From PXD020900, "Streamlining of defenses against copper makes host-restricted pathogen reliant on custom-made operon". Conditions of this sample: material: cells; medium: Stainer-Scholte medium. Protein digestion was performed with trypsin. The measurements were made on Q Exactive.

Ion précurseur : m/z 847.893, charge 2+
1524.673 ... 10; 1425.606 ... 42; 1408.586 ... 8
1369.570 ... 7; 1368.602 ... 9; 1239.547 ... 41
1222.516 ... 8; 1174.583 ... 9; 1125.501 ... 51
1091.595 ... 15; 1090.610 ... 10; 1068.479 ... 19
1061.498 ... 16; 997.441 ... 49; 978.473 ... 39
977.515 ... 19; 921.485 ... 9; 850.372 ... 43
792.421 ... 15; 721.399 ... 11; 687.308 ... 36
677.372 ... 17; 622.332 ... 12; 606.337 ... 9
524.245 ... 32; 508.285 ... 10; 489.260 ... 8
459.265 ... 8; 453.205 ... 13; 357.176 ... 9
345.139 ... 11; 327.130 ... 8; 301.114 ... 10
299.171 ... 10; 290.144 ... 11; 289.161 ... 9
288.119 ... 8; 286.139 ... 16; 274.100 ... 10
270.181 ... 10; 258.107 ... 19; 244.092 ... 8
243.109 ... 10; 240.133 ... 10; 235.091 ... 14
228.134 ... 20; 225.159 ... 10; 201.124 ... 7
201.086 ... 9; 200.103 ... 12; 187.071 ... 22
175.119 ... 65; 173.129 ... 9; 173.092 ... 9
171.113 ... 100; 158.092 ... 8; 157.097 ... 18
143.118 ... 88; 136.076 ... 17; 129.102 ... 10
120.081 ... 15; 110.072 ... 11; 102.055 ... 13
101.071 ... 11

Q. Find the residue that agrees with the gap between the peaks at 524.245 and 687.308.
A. The gap is 163.063, which matches tyrosine (Y), residue mass 163.063.

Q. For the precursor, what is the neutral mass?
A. 1693.771 Da [(m/z − 1.00728) × 2].

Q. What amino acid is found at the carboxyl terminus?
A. Residue: arginine (R).

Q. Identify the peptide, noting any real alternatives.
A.
1. AVVGENGAFYYAYDR (confident)

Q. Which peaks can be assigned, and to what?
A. [(102.055, "immonium E"), (120.081, "immonium F"), (129.102, "VG-CO internal"), (136.076, "immonium Y"), (143.118, "a(2)+"), (157.097, "VG internal"), (158.092, "y(1)-NH3+"), (171.113, "b(2)+"), (175.119, "y(1)+"), (187.071, "GE internal"), (243.109, "NGA internal"), (244.092, "EN internal"), (270.181, "b(3)+"), (286.139, "VGE internal"), (290.144, "y(2)+"), (301.114, "GEN internal"), (453.205, "y(3)+"), (524.245, "y(4)+"), (687.308, "y(5)+"), (850.372, "y(6)+"), (997.441, "y(7)+"), (1068.479, "y(8)+"), (1125.501, "y(9)+"), (1222.516, "y(10)-NH3+"), (1239.547, "y(10)+"), (1408.586, "y(12)-NH3+"), (1425.606, "y(12)+"), (1524.673, "y(13)+")]

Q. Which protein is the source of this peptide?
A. HAD hydrolase, family IIB (L490_0709, A0ABR4RGF1), residues 72 to 86.

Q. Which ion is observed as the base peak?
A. The peak at m/z 171.113 is assigned to b(2)+, which represents the first 2 residues (AV), charge 1+.

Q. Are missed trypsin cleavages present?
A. Zero.

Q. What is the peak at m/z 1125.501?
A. m/z 1125.501: y(9)+, the last 9 residues (GAFYYAYDR), charge 1+.